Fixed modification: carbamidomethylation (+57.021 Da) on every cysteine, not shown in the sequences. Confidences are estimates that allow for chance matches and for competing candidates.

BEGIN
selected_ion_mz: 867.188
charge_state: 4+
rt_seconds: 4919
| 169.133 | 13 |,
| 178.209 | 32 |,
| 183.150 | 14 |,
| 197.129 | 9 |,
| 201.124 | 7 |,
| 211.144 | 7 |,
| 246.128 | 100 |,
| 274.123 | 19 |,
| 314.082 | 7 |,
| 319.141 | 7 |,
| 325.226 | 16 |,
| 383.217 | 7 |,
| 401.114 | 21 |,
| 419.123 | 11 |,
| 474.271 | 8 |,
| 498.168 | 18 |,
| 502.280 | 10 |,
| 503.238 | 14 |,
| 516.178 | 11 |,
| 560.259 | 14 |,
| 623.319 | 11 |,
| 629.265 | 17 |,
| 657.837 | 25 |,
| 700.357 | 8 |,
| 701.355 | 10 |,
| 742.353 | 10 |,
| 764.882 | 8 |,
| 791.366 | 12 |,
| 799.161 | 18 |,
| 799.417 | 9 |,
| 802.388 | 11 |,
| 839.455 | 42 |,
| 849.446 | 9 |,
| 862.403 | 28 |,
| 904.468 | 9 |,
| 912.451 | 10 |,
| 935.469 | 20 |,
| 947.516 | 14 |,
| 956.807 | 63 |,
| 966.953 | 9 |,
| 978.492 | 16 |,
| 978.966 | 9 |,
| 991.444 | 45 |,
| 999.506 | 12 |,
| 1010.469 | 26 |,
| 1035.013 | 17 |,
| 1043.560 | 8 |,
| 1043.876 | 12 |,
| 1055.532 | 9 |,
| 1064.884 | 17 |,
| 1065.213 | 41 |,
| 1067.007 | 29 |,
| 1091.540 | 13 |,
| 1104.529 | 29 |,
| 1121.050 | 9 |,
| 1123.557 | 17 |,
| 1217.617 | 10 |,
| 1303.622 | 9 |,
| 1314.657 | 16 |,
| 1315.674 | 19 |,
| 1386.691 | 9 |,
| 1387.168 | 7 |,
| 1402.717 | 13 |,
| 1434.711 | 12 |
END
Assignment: CLPVKPPENGKIISGAM[Oxidation]EPDREYYFGQVVR 90%
Theoretical neutral mass: 3464.7221 Da | Intensity explained: 38% | Bonds covered: 8 of 29 | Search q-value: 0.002 | Organism: Macaca mulatta
Annotated peaks: 246.13 a2, 274.12 b2, 325.23 internal PVK, 623.32 internal PPENGK, 764.88 y12++, 904.47 b8-NH3, 956.81 y25+++, 966.95 y16++, 999.51 y26+++, 1010.47 y17++, 1035.01 y18-CH4SO++, 1064.88 y28+++, 1065.21 y28+++ 13C, 1067.01 y18++, 1123.56 y19++, 1402.72 y25-CH4SO++, 1434.71 y25++

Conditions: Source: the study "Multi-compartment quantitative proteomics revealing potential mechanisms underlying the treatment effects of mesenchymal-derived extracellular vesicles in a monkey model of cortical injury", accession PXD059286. The sample comes from Macaca mulatta. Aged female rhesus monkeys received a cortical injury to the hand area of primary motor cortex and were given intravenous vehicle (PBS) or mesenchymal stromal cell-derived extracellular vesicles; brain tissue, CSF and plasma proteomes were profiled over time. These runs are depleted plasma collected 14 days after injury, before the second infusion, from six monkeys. Sample conditions: material: depleted plasma; health: cortical injury of primary motor cortex; time: 14 days after injury (before second infusion). Protein cleavage by trypsin. MS instrument: Orbitrap Fusion Lumos | fragmentation: HCD.